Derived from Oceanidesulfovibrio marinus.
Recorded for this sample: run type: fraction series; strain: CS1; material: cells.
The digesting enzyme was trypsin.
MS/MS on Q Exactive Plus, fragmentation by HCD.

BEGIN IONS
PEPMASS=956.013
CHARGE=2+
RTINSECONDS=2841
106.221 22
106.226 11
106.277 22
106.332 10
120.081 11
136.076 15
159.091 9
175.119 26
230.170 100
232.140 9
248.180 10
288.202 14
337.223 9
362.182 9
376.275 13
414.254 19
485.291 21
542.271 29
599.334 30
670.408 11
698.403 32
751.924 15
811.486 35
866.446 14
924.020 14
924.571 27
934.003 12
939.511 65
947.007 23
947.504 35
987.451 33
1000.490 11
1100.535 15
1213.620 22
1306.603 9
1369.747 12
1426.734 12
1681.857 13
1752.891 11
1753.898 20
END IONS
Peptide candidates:
  [TMT6plex]-PSANVLIGSTAEYFGR | 0.99
Modified residues: a TMT 6/10/11-plex tag on the N-terminus
Chemical formula: C83[13C]4H136N21[15N]O26
Intensity explained: 63%
Bond coverage: 9 of 15
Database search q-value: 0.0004
Species: Oceanidesulfovibrio marinus
Observed mass: 1910.011 Da
Identified fragments: 175.119: y(1), 232.140: y(2), 542.271: y(4), 987.451: y(9), 1100.535: y(10), 1213.620: y(11), 1426.734: y(13), 414.254: b(2), 485.291: b(3), 599.334: b(4), 698.403: b(5), 811.486: b(6), 924.571: b(7), 1369.747: b(12), 362.182: y(3)-NH3, 670.408: a(5), 947.007: parent-H2O^2, 947.504: parent-NH3^2, 120.081: immonium F, 136.076: immonium Y, 230.170: tag ion